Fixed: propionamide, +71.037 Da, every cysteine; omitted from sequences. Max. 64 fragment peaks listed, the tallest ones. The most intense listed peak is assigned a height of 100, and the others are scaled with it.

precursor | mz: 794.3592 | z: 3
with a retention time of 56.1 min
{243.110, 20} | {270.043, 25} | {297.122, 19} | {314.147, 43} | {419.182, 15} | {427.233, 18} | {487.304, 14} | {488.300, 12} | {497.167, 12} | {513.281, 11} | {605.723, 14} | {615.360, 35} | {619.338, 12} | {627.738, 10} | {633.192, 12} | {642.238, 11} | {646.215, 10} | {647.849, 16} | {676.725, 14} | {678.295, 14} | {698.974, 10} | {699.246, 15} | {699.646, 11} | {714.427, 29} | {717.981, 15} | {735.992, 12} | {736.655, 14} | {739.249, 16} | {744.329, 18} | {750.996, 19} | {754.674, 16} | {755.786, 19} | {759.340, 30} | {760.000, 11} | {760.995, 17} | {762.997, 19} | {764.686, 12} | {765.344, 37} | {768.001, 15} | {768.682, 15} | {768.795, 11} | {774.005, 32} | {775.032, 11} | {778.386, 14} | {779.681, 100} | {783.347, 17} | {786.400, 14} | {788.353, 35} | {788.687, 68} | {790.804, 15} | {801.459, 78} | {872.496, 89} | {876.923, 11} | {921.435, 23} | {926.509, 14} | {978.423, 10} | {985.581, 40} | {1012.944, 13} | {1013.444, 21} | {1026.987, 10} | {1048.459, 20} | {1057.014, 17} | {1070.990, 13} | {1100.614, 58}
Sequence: NQALNTDNYGHDLASVQALQR plus an iron(III) ion in place of three protons (+52.911 Da), site not determined
Certainty: fairly high, 90%
Species: Homo sapiens
Neutral mass: 2380.056 Da
Peak identities: y4 at 487.304; y5 at 615.360; y6 at 714.427; y7 at 801.459; y8 at 872.496; y9 at 985.581; y10 at 1100.614; y11++ at 619.338; y12++ at 647.849; y14++ at 786.400; b2 at 243.110; b3 at 314.147; b4 at 427.233; b14++ at 790.804; b3-NH3 at 297.122; precursor-H2O+++ at 788.353; precursor-NH3+++ at 788.687

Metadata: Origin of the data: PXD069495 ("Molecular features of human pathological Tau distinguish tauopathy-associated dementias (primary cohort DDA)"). Origin (species): Homo sapiens. Sample conditions: material: cerebral cortex; clinical group: chronic traumatic encephalopathy; extract: sarkosyl-insoluble fraction. The digestion used trypsin. These spectra were measured on timsTOF Pro.